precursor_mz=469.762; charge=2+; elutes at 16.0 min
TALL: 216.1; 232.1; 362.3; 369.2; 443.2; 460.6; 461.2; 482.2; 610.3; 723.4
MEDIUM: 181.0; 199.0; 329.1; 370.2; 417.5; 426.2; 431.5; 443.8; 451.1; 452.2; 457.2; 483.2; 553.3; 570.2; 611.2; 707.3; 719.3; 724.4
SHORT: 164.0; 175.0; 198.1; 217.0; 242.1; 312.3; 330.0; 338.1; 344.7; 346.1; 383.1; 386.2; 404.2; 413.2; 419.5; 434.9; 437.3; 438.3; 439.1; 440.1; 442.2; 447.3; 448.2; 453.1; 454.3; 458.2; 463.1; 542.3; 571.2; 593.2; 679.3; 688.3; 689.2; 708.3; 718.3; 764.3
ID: SQLQIHGR
Certainty: almost certain
Chemical formula: C39H67N15O12
Theoretical neutral mass: 937.5094 Da
Neutral mass: 937.509 Da
Residues the ladder does not order: none
Ions assigned: y(1) at 175.0 | b(2)-H2O at 198.1 | b(2)-NH3 at 199.0 | b(2) at 216.1 | y(2) at 232.1 | b(3) at 329.1 | y(6)^2+ at 362.3 | y(3) at 369.2 | y(3) iso1 at 370.2 | y(7)^2+ at 426.2 | b(4)-H2O at 439.1 | b(4)-NH3 at 440.1 | b(4) at 457.2 | p-H2O^2+ at 460.6 | y(4) at 482.2 | y(4) iso1 at 483.2 | a(5) at 542.3 | b(5)-NH3 at 553.3 | b(5) at 570.2 | b(5) iso1 at 571.2 | y(5)-NH3 at 593.2 | y(5) at 610.3 | y(5) iso1 at 611.2 | b(6) at 707.3 | b(6) iso1 at 708.3 | y(6) at 723.4 | y(6) iso1 at 724.4 | b(7) at 764.3

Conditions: Sample conditions: run type: standard; material: synthetic tryptic peptide pool. Instrument: Orbitrap Fusion ETD (fragmentation by CID). The fragment scans are low resolution (about ±0.5 m/z). Material: synthetic peptides.